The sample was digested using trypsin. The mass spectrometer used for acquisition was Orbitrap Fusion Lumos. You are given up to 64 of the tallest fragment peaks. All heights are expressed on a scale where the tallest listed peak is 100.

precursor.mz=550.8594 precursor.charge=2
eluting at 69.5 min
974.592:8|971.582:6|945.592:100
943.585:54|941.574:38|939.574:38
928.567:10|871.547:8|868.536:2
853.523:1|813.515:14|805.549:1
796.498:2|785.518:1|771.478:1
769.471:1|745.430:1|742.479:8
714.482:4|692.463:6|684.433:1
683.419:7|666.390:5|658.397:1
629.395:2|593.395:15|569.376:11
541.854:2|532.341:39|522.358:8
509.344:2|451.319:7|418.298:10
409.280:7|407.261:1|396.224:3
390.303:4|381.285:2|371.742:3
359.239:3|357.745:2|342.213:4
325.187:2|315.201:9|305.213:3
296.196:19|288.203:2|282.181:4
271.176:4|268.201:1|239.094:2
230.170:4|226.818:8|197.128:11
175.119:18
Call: (tmtpro)-LNPLALR (0.99)
Modified residues: a TMTpro tag on the N-terminus | Molecular formula: C44[13C]7H90N12[15N]2O12 | Calculated mass: 1099.7038 Da | Error: +0.4 ppm | Matched intensity: 28% | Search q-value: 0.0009 | Measured neutral mass: 1099.704 Da | Stretches of unproven order: none
Identified fragments:
974.592:8 ?|971.582:6 ?|945.592:100 ?
943.585:54 ?|941.574:38 ?|939.574:38 ?
928.567:10 ?|871.547:8 ?|868.536:2 ?
853.523:1 ?|813.515:14 b5|805.549:1 ?
796.498:2 ?|785.518:1 a5|771.478:1 ?
769.471:1 ?|745.430:1 ?|742.479:8 b4
714.482:4 a4|692.463:6 ?|684.433:1 ?
683.419:7 y6|666.390:5 y6-NH3|658.397:1 ?
629.395:2 b3|593.395:15 ?|569.376:11 y5
541.854:2 precursor-H2O 2+|532.341:39 b2|522.358:8 ?
509.344:2 ?|451.319:7 ?|418.298:10 b1
409.280:7 ?|407.261:1 ?|396.224:3 internal NPLA
390.303:4 a1|381.285:2 ?|371.742:3 ?
359.239:3 y3|357.745:2 ?|342.213:4 y6 2+
325.187:2 internal NPL|315.201:9 ?|305.213:3 whole tag
296.196:19 ?|288.203:2 y2|282.181:4 internal PLA
271.176:4 y2-NH3|268.201:1 ?|239.094:2 ?
230.170:4 ?|226.818:8 ?|197.128:11 ?
175.119:18 y1